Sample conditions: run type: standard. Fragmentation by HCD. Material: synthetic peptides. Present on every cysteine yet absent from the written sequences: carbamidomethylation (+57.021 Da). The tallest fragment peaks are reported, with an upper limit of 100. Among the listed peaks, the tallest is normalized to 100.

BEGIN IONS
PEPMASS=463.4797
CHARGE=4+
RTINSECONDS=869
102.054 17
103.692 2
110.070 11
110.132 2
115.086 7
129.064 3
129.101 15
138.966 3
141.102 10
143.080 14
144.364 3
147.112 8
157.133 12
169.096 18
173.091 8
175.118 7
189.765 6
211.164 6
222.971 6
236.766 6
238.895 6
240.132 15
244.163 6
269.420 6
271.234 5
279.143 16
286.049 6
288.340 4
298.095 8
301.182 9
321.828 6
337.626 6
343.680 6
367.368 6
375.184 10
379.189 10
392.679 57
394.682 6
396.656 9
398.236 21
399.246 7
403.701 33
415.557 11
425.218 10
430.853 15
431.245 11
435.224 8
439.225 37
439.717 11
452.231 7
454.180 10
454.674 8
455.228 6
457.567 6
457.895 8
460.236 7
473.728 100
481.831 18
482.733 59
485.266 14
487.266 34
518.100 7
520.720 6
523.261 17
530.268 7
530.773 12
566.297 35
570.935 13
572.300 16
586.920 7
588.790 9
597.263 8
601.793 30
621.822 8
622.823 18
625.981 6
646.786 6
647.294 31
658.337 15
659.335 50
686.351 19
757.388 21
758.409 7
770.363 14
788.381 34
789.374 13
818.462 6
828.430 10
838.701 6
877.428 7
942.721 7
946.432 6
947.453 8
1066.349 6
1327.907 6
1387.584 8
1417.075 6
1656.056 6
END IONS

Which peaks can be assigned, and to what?
y1+ at 147.112 | y2+ at 244.163 | y3+ at 301.182 | y4+ at 398.236 | y5+ at 485.266 | y6+ at 572.300 | y7+ at 659.335 | y8+ at 788.381 | y11++ at 523.261 | b4+ at 452.231 | b7++ at 375.184 | b8++ at 403.701 | b9+ at 877.428 | b9++ at 439.225 | b10++ at 482.733 | y1-H2O+ at 129.101 | y8-H2O+ at 770.363 | y9-H2O++ at 435.224 | b8-NH3+ at 789.374 | b10-H2O+ at 946.432 | b10-H2O++ at 473.728 | imm. E at 102.054 | imm. H at 110.070

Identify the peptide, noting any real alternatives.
{"RAHSPAEGASVESSSPGPK": "very high"}

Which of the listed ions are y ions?
y1, y2, y3, y4, y5, y6, y7, y8 and y11.

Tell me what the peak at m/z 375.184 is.
Ion b7++ is the peak at m/z 375.184: the first 7 residues (RAHSPAE), charge 2+.

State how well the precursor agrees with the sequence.
Computed m/z 463.4802, giving -1.2 ppm error.